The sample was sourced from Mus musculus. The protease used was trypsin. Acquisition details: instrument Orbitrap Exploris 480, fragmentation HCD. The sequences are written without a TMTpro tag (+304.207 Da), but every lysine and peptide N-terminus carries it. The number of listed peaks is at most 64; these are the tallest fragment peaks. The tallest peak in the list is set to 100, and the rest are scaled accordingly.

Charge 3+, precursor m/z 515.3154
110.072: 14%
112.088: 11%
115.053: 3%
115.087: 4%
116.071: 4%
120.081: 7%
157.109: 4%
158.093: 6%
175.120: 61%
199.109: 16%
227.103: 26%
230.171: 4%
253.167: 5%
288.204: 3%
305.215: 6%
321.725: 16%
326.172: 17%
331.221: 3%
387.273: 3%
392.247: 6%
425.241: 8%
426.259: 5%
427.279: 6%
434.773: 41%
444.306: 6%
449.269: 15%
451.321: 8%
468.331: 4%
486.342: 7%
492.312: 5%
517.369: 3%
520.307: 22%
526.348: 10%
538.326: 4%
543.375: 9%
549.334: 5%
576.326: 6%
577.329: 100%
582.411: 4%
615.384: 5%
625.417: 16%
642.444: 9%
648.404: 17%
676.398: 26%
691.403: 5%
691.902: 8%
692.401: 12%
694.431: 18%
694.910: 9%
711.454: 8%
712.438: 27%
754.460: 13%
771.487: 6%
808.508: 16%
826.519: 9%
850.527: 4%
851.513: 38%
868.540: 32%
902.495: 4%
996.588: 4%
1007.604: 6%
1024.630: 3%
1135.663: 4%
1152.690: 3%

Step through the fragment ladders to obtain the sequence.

The precursor at m/z 515.3154 with charge 3+ has a neutral mass of 1542.924 Da.

Reading the y ions from the C-terminus, with water plus a proton (19.018) as the start:
y1 175.120: +156.102 = R
y2 331.221: +156.101 = R
y3 444.306: +113.085 = L/I
y4 543.375: +99.069 = V
y5 642.444: +99.069 = V
y6 771.487: +129.043 = E
y7 868.540: +97.053 = P
y ion 1024.630: +156.090 = a mass that would fit R, or G + V
y ion 1152.690: +128.060 = a mass that would fit Q, or A + G
End of the y ladder to MH+: 391.24 = S with the terminal +304.21

b ladder from the N-terminus, baseline proton = 1.007:
b1 392.247: +391.240 = S with the terminal +304.21
b2 449.269: +57.022 = G
b3 520.307: +71.038 = A
b4 577.329: +57.022 = G
b5 676.398: +99.069 = V
b7 902.495: +226.097 = a mass that would fit E + P

Match: SGAGVPEVVLRR, calculated mass 1542.917 Da. Note that the steps do not separate L from I.

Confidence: confident
What each peak is: 175.12 y1; 331.22 y2; 444.31 y3; 543.38 y4; 642.44 y5; 321.73 y5 2+; 771.49 y6; 868.54 y7; 434.77 y7 2+; 1024.63 y9; 1152.69 y11; 392.25 b1; 449.27 b2; 520.31 b3; 577.33 b4; 676.40 b5; 902.50 b7; 157.11 y1-H2O; 158.09 y1-NH3; 427.28 y3-NH3; 526.35 y4-NH3; 625.42 y5-NH3; 754.46 y6-NH3; 850.53 y7-H2O; 851.51 y7-NH3; 426.26 y7-NH3 2+; 1007.60 y9-NH3; 1135.66 y11-NH3; 492.31 a3; 549.33 a4; 648.40 a5; 199.11 int PE-CO; 227.10 int PE; 326.17 int VPE; 425.24 int VPEV; 468.33 int VVLR; 538.33 int PEVVL; 694.43 int PEVVLR; 112.09 Imm-R-NH3; 305.22 intact tag